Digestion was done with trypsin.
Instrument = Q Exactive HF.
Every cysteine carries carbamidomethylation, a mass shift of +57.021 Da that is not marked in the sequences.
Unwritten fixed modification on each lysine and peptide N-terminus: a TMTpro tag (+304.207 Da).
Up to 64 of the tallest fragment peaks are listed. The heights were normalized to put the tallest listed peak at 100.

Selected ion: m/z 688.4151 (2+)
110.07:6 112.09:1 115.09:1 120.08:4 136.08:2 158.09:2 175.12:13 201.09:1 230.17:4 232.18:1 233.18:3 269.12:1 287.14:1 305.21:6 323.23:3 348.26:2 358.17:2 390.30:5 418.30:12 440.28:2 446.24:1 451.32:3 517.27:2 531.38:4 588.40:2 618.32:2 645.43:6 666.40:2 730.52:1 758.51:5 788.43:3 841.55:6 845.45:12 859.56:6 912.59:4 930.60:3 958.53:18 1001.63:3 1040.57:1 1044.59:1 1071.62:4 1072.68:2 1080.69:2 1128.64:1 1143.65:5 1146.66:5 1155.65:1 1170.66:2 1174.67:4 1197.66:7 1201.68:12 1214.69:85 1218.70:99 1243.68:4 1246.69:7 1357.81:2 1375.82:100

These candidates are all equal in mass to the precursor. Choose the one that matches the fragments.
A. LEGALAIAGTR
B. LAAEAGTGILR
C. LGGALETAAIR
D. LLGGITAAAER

Option D. Matched fragment ions of the b and y series: 3 for A, 3 for B, 3 for C and 16 for D.

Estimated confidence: 99%
Interpreted peaks: imm(R-NH3) at 112.09 | y(1)-NH3 at 158.09 | y(1) at 175.12 | y(2)-NH3 at 287.14 | intact tag at 305.21 | y(3)-NH3 at 358.17 | a(1) at 390.30 | b(1) at 418.30 | y(4) at 446.24 | y(5) at 517.27 | b(2) at 531.38 | b(3) at 588.40 | y(6) at 618.32 | b(4) at 645.43 | a(5) at 730.52 | b(5) at 758.51 | y(8) at 788.43 | b(6)-H2O at 841.55 | y(9) at 845.45 | b(6) at 859.56 | b(7)-H2O at 912.59 | b(7) at 930.60 | y(10) at 958.53 | b(8) at 1001.63 | b(9) at 1072.68 | p at 1375.82